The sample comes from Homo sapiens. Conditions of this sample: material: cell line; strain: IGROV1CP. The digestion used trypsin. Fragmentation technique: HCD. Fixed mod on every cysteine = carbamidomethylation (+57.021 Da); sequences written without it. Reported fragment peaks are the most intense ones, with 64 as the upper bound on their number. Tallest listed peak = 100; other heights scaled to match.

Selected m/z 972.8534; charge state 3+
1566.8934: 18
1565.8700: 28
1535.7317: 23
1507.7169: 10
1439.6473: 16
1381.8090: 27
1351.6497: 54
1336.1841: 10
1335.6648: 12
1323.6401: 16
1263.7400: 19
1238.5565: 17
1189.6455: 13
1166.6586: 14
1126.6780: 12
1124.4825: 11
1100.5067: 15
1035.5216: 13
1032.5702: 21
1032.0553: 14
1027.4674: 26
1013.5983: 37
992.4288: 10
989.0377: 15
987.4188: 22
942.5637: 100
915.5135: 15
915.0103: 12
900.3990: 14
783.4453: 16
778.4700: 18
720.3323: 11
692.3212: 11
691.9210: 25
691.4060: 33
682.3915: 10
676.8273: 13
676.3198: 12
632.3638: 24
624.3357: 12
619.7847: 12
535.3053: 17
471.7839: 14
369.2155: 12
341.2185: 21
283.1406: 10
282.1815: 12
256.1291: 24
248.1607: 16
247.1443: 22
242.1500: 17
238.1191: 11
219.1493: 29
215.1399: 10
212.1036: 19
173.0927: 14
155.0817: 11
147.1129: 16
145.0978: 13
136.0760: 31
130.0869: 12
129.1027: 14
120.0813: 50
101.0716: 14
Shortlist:
- VFSYMDRQPNLPSPGTLAPTTLQGVVK: high
Modified residues: none
Chemical formula: C131H210N34O39S
Matched intensity: 61%
Species: Homo sapiens
Fragment annotation: 942.5637: y9, 1351.6497: b11, 120.0813: Imm-F, 1013.5983: y10, 691.4060: y14++, 136.0760: Imm-Y, 219.1493: a2, 1565.8700: y16, 1381.8090: y14, 1027.4674: b8, 256.1291: int PGT, 1535.7317: b13, 247.1443: b2, 212.1036: int PN, 1238.5565: b10, 242.1500: int LQ, 783.4453: y16++, 147.1129: y1, 129.1027: y1-H2O, 101.0716: Imm-Q, 471.7839: y9++, 676.8273: b11++ iso1, 282.1815: int LAP, 1126.6780: y11, 676.3198: b11++, 130.0869: y1-NH3, 369.2155: int PGTL, 619.7847: b10++, 238.1191: int PGT-H2O, 155.0817: int PG, 215.1399: int TL, 1336.1841: b25++, 682.3915: y14-H2O++